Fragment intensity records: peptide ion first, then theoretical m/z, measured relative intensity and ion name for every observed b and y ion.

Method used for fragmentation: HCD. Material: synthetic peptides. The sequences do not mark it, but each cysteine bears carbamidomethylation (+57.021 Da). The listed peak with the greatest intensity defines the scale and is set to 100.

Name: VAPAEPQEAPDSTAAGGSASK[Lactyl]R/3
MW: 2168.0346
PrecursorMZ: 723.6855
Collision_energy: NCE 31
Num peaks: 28
171.113 11 b2
175.119 93 y1
268.166 10 b3
310.672 2 y5++
375.235 19 y2
403.212 17 y8++
462.267 12 y3
468.245 22 b5
533.304 21 y4
565.298 47 b6
590.284 4 y12++
620.336 8 y5
674.329 5 y14++
677.358 49 y6
693.357 8 b7
734.379 100 y7
805.416 44 y8
822.399 1 b8
851.406 5 y17++
876.453 23 y9
893.436 11 b9
951.445 1 y19++
1035.490 1 y21++
1179.560 2 y12
1192.548 3 b12
1276.613 2 y13
1347.650 7 y14
1364.633 4 b14

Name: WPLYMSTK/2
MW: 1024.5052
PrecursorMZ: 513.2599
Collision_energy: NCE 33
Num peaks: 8
147.113 22 y1
248.160 14 y2
335.193 30 y3
420.220 31 y7++
466.233 22 y4
629.296 55 y5
742.380 34 y6
839.433 100 y7

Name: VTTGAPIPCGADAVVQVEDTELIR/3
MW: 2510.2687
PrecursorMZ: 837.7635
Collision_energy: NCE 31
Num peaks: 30
175.119 100 y1
201.123 18 b2
288.203 10 y2
302.171 7 b3
401.287 7 y3
430.230 15 b5
438.227 10 y7++
530.330 12 y4
551.791 7 y9++
601.325 1 y10++
631.377 25 y5
640.366 33 b7
737.419 23 b8
746.404 23 y6
875.447 59 y7
897.450 1 b9
936.462 18 y17++
974.515 50 y8
1041.530 1 y19++
1102.574 60 y9
1105.560 12 y21++
1140.535 8 b12
1201.642 26 y10
1211.573 12 b13
1300.711 7 y11
1310.641 7 b14
1371.748 2 y12
1409.709 1 b15
1486.775 2 y13
1537.768 3 b16

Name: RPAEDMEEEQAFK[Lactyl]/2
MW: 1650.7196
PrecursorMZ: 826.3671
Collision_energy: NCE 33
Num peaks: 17
254.161 35 b2
325.198 7 b3
437.239 6 y3
454.241 10 b4
479.700 9 b8++
569.268 66 b5
694.341 7 y5
700.308 19 b6
823.383 15 y6
829.351 66 b7
958.393 100 b8
1083.466 16 y8
1087.436 11 b9
1215.495 8 b10
1286.532 10 b11
1433.600 6 b12
1495.626 7 y12

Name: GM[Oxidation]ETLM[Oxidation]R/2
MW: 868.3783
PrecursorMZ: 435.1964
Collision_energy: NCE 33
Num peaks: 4
175.119 63 y1
322.154 31 y2
334.107 7 b3
435.238 100 y3

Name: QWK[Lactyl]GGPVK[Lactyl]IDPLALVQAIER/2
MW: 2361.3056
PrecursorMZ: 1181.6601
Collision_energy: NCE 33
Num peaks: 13
175.119 41 y1
304.162 7 y2
515.261 7 b3
616.341 13 y5
715.410 14 y6
828.494 9 y7
1109.668 100 y10
1117.631 10 y19++
1224.695 39 y11
1337.779 27 y12
1350.705 10 b11
1537.895 19 y13
1848.059 14 y17

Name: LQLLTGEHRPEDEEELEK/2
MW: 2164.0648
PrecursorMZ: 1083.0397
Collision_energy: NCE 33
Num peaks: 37
147.113 12 y1
242.150 100 b2
276.155 15 y2
355.234 55 b3
389.239 20 y3
468.318 3 b4
518.282 11 y4
647.325 7 y5
695.360 7 b12++
705.828 5 y11++
776.367 16 y6
798.860 3 y13++
824.402 19 b14++
849.384 7 y14++
888.924 54 b15++
891.394 4 y7
892.489 4 b8
905.926 9 y15++
945.466 21 b16++
962.468 16 y16++
1009.987 33 b17++
1026.498 5 y17++
1048.590 22 b9
1117.490 17 y9
1273.591 11 y10
1274.685 4 b11
1389.712 26 b12
1410.650 17 y11
1518.755 5 b13
1539.692 4 y12
1596.714 19 y13
1647.797 9 b14
1697.761 24 y14
1776.840 16 b15
1810.845 10 y15
1889.924 5 b16
1923.929 7 y16

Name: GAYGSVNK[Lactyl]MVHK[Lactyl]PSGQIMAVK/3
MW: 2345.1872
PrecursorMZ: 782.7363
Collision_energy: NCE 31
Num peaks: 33
129.066 24 b2
147.113 87 y1
159.113 11 y3++
246.181 21 y2
292.129 26 b3
317.218 40 y3
345.204 1 y6++
349.151 13 b4
425.209 5 b8++
436.183 17 b5
448.259 19 y4
465.758 13 y9++
634.345 42 y11++
649.294 2 b7
689.401 4 y6
749.399 34 y13++
757.377 11 b13++
829.404 4 b15++
833.455 2 y8
849.458 7 y14++
930.508 100 y9
956.013 19 y16++
980.451 10 b9
999.529 54 y17++
1028.040 70 y18++
1079.519 9 b10
1100.548 5 b20++
1130.624 29 y10
1145.090 3 y20++
1267.683 21 y11
1366.751 10 y12
1497.792 9 y13
1811.951 1 y15

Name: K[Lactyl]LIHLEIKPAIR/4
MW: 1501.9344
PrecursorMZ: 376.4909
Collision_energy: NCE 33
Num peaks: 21
175.119 26 y1
228.650 27 y4++
233.162 1 y6+++
282.679 1 b4++
288.203 16 y2
292.698 2 y5++
314.207 11 b2
359.240 40 y3
359.557 1 y9+++
403.742 2 b6++
427.292 8 b3
456.293 100 y4
470.303 5 y8++
538.832 8 y9++
564.350 12 b4
584.388 10 y5
677.434 6 b5
697.472 11 y6
806.477 7 b6
826.515 14 y7
939.599 8 y8